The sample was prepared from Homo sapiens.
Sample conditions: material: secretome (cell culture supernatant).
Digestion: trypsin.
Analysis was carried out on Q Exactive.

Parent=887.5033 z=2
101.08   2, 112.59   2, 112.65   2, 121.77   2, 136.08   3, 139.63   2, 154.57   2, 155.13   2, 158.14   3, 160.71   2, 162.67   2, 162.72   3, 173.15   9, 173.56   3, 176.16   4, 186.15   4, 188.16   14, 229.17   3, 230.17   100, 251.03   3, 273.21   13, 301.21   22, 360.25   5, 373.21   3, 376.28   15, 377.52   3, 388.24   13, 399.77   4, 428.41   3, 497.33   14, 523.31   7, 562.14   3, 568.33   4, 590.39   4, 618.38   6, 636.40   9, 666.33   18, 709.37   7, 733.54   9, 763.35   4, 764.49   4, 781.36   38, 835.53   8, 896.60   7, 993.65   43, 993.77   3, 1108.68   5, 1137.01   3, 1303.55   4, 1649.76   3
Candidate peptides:
- [TMT6plex]-ASYDDPYK[TMT6plex]K[TMT6plex] (confidence 0.99)
Chemical formula: C73[13C]12H131N14[15N]3O23; Calculated monoisotopic mass: 1772.9917 Da; Explained intensity: 70%; Taxon: Homo sapiens; Order not shown by the fragments: Y3-D4
Fragment ions:
136.08: imm. Y
230.17: tag ion
273.21: a1
301.21: b1
360.25: a2
376.28: y1
388.24: b2
497.33: y4 2+
523.31: a3
666.33: b4
733.54: y2
763.35: b5-H2O
781.36: b5
896.60: y3
993.65: y4
1108.68: y5